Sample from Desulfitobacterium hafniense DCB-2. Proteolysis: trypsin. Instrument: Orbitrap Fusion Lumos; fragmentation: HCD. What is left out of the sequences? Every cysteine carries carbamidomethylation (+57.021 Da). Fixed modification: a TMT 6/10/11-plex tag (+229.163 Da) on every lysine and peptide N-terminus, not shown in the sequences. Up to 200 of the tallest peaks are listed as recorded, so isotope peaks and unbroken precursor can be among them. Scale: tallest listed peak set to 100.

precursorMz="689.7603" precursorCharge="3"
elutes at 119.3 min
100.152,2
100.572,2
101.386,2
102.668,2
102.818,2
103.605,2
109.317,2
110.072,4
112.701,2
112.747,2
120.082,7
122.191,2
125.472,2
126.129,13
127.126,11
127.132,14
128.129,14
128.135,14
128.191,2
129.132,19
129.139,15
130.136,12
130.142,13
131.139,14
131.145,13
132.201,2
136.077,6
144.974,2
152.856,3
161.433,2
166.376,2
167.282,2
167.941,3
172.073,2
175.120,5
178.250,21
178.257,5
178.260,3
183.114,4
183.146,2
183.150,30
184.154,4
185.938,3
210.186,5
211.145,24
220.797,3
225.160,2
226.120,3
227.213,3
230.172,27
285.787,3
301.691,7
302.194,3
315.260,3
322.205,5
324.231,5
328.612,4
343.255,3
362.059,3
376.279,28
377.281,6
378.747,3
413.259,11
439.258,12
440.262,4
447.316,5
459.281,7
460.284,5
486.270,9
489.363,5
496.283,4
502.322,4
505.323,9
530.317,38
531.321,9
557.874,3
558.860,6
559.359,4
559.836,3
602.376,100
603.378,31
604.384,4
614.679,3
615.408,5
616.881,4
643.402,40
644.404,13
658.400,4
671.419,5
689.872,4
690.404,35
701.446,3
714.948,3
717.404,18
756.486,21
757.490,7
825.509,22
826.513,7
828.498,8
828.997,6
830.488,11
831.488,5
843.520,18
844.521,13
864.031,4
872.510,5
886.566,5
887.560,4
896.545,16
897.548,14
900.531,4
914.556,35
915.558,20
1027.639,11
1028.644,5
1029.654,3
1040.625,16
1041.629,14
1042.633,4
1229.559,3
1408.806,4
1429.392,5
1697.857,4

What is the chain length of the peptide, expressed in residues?
Its length is 15 residues.

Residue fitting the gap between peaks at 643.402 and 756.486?
With a residue mass of 113.084, leucine or isoleucine (L/I) matches the gap of 113.084.

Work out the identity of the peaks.
y1 +K: 376.279
y2 +E: 505.323
y3 +P: 602.376
y3 2+: 301.691
y4 +D: 717.404
y5 +I: 830.488
y7 +PI: 1040.625
b2 +TQ: 459.281
b3 +A: 530.317
b4 +L: 643.402
b5 +L: 756.486
b6 +S: 843.520
b7 +A: 914.556
b8 +I: 1027.639
b6-H2O: 825.509
b7-H2O: 896.545
a3: 502.322
a4: 615.408
a7: 886.566
internal-IP-CO: 183.150
internal-IP: 211.145
internal-IPI: 324.231
internal-PIID: 439.258
whole tag: 230.172
reporter ion: 126.129
reporter ion: 127.126
reporter ion: 127.132
reporter ion: 128.129
reporter ion: 128.135
reporter ion: 129.132
reporter ion: 129.139
reporter ion: 130.136
reporter ion: 130.142
reporter ion: 131.139
reporter ion: 131.145
internal-IP-CO 13C: 184.154
y3 2+ 13C: 302.194
y1 13C: 377.281
internal-PIID 13C: 440.262
b3 13C: 531.321
y3 13C: 603.378
y3 13C2: 604.384
b4 13C: 644.404
b5 13C: 757.490
b6-H2O 13C: 826.513
y5 13C: 831.488
b6 13C: 844.521
b7-H2O 13C: 897.548
b7 13C: 915.558
b8 13C: 1028.644
b8 13C2: 1029.654
y7 13C: 1041.629
y7 13C2: 1042.633

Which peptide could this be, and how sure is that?
1. TQALLSAIPIIDPEK - confident

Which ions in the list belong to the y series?
y1, y2, y3, y4, y5 and y7.

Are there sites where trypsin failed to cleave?
There are none.